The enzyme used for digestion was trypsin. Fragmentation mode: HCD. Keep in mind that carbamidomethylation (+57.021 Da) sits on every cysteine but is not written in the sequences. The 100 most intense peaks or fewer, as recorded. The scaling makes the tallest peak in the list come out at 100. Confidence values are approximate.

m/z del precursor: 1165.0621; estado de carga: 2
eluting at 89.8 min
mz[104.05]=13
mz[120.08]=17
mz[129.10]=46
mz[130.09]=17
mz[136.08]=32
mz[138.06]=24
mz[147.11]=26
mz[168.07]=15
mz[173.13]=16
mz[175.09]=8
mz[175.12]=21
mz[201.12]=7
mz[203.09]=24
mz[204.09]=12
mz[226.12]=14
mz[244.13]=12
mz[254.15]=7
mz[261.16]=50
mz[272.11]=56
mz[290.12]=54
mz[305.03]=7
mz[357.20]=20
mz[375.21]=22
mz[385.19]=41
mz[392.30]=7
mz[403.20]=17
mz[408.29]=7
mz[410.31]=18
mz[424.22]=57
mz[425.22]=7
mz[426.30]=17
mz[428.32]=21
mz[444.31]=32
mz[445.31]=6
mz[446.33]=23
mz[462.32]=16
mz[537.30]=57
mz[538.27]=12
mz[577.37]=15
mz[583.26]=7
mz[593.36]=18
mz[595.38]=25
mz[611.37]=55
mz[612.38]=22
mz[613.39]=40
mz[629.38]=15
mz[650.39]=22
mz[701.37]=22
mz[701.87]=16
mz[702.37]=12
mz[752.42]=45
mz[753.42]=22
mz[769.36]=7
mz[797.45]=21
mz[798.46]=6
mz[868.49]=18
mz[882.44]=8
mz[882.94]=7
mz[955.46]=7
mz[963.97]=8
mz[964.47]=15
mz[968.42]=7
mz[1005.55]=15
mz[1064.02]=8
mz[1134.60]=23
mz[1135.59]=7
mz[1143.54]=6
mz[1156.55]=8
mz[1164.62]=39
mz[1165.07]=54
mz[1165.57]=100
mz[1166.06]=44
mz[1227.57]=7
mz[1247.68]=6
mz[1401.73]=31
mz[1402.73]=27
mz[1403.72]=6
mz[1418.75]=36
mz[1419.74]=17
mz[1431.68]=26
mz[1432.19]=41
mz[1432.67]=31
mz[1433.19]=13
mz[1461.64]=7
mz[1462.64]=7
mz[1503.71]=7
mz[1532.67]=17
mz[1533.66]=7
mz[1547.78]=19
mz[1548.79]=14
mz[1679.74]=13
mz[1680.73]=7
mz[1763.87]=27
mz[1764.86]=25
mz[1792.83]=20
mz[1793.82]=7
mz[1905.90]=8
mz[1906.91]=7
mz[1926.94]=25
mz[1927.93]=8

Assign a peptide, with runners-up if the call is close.
1) MASIYSEEGNIEHAFILYNK [0.99]

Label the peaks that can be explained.
104.05 immonium M, 120.08 immonium F, 129.10 y1-H2O, 130.09 y1-NH3, 136.08 immonium Y, 147.11 y1, 173.13 internal SI-CO, 175.09 a2, 201.12 internal SI, 203.09 b2, 244.13 y2-NH3, 261.16 y2, 272.11 b3-H2O, 290.12 b3, 375.21 a4, 385.19 b4-H2O, 403.20 b4, 424.22 y3, 425.22 y3 iso1, 537.30 y4, 650.39 y5, 701.37 y12-NH3^2, 701.87 y12-NH3^2 iso1, 702.37 y12-NH3^2 iso2, 797.45 y6, 798.46 y6 iso1, 868.49 y7, 882.44 y15^2, 955.46 y16-NH3^2, 963.97 y16^2, 964.47 y16^2 iso1, 968.42 b9, 1005.55 y8, 1064.02 y18^2, 1134.60 y9, 1165.07 precursor^2, 1165.57 precursor^2 iso1, 1247.68 y10, 1401.73 y12-NH3, 1402.73 y12-NH3 iso1, 1418.75 y12, 1461.64 b13, 1462.64 b13 iso1, 1532.67 b14, 1533.66 b14 iso1, 1547.78 y13, 1548.79 y13 iso1, 1679.74 b15, 1680.73 b15 iso1, 1763.87 y15, 1764.86 y15 iso1, 1792.83 b16, 1793.82 b16 iso1, 1905.90 b17, 1906.91 b17 iso1, 1926.94 y16

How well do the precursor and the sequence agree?
Against the calculated m/z of 1165.0621, the error is 0.0 ppm.

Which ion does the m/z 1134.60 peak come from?
What appears at m/z 1134.60 is y9, namely the last 9 residues (EHAFILYNK), charge 1+.

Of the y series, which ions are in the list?
y1, y2, y3, y4, y5, y6, y7, y8, y9, y10, y12, y13, y15, y16 and y18.

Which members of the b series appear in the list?
b2, b3, b4, b9, b13, b14, b15, b16 and b17.